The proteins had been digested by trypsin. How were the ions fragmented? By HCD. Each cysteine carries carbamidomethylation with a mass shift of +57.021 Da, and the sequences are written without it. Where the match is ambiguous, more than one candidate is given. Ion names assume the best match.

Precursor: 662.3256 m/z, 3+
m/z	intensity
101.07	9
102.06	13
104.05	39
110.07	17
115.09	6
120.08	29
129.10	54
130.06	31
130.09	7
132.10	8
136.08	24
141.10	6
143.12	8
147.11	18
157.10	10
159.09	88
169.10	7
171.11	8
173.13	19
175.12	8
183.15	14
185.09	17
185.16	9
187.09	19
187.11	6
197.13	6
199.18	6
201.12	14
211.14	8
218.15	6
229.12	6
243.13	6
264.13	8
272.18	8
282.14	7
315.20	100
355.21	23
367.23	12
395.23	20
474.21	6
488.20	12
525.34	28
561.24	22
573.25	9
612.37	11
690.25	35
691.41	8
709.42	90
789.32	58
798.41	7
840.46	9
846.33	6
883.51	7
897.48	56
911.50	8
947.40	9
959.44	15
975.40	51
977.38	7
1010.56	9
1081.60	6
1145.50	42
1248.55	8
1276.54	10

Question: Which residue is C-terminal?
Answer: Residue: lysine (K).

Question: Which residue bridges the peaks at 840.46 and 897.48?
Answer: Gap of 57.02 observed, consistent with residue mass 57.02 for glycine (G).

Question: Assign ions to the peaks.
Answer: 147.11 y1 | 218.15 y2 | 315.20 y3 | 525.34 y5 | 612.37 y6 | 709.42 y7 | 355.21 y7²⁺ | 840.46 y8 | 897.48 y9 | 1010.56 y10 | 690.25 b5 | 789.32 b6 | 975.40 b7 | 488.20 b7²⁺ | 1145.50 b9 | 573.25 b9²⁺ | 1276.54 b10 | 129.10 y1-H2O | 130.09 y1-NH3 | 201.12 y2-NH3 | 691.41 y7-H2O | 102.06 a1 | 947.40 a7 | 1248.55 a10 | 141.10 int PA-CO | 143.12 int LG-CO | 157.10 int PS-CO | 169.10 int PA | 171.11 int LG | 183.15 int PI-CO | 185.09 int PS | 211.14 int PI | 264.13 int PSP-H2O | 282.14 int PSP | 395.23 int PSPI | 104.05 imm M | 159.09 imm W

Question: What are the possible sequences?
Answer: ERCEDVWLGMPSPIPAK (prob. 0.99)

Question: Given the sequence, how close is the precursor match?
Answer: m/z (calc) = 662.3255; error = +0.2 ppm.

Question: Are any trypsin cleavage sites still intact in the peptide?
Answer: Yes, 1: after R2.

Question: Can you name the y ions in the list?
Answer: y1, y2, y3, y5, y6, y7, y8, y9 and y10.

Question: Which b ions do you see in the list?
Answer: b5, b6, b7, b9 and b10.